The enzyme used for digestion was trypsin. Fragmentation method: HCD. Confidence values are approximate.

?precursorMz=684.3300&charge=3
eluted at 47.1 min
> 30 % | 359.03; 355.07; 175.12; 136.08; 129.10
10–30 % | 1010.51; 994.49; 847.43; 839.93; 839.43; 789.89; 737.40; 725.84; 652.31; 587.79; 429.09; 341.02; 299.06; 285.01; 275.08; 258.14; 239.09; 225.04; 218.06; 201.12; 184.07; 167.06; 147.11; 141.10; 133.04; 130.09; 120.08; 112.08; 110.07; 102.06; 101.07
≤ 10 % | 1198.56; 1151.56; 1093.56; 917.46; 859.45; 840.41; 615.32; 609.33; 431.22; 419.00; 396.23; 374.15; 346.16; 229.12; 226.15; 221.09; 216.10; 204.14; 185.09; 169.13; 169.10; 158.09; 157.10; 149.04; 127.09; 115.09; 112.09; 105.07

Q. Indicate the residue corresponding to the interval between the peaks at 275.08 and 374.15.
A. Gap of 99.07 observed, consistent with residue mass 99.07 for valine (V).

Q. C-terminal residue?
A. Arginine [R].

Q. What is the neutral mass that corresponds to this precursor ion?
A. 2049.968 Da, obtained as 3 × (m/z − 1.00728).

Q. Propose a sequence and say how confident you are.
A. {"GC(+57.02)GVVKFESPEVAERAC(+57.02)R": "99%"}

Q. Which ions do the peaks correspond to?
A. immonium E = 102.06, immonium R-NH3 = 112.09, immonium F = 120.08, immonium C(cam) = 133.04, y1-NH3 = 158.09, y1 = 175.12, b2 = 218.06, b3 = 275.08, a4 = 346.16, b4 = 374.15, y7^2 = 431.22, y10^2 = 587.79, y11^2 = 652.31, y12^2 = 725.84, y13^2 = 789.89, y14^2 = 839.43, y14^2 isotope = 839.93, y16^2 = 917.46

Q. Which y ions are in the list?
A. y1, y7, y10, y11, y12, y13, y14 and y16.